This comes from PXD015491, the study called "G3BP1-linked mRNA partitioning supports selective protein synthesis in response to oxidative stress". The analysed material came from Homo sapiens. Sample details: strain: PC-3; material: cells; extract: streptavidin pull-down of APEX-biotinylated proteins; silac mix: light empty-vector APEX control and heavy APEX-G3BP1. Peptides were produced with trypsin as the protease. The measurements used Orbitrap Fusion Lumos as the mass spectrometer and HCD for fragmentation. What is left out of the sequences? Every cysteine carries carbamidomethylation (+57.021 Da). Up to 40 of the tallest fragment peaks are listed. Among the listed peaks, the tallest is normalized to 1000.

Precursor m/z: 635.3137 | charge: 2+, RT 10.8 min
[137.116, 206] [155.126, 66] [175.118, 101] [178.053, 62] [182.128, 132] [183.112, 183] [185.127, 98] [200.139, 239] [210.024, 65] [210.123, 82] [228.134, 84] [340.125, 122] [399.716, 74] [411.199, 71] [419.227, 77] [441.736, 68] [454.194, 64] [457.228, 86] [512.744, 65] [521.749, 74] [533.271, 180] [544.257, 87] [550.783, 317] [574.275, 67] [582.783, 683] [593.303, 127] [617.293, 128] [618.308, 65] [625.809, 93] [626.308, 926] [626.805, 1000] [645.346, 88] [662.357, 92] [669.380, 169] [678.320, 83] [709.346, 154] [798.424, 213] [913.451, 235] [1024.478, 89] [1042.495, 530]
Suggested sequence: QVEDEK[Label:13C(6)15N(2)]NSFR[Label:13C(6)15N(4)]
Estimated confidence: 0.99
Mods: a heavy SILAC label on K6 and a heavy SILAC label on R10 | Monoisotopic mass: 1268.6116 Da | Share of listed intensity explained: 58% | Cleavages seen: 7 of 9 | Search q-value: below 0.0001 | From protein: Myosin-9 (MYH9, P35579) | Organism: Homo sapiens | Observed mass: 1268.613 Da
What each peak is: 185.127 = y1, 200.139 = a2, 210.123 = b2-H2O, 228.134 = b2, 399.716 = y6(2+), 419.227 = y3, 454.194 = b4-H2O, 457.228 = y7(2+), 512.744 = y8-H2O(2+), 521.749 = y8(2+), 533.271 = y4, 626.308 = p-H2O(2+), 626.805 = p-NH3(2+), 669.380 = y5, 798.424 = y6, 913.451 = y7, 1024.478 = y8-H2O, 1042.495 = y8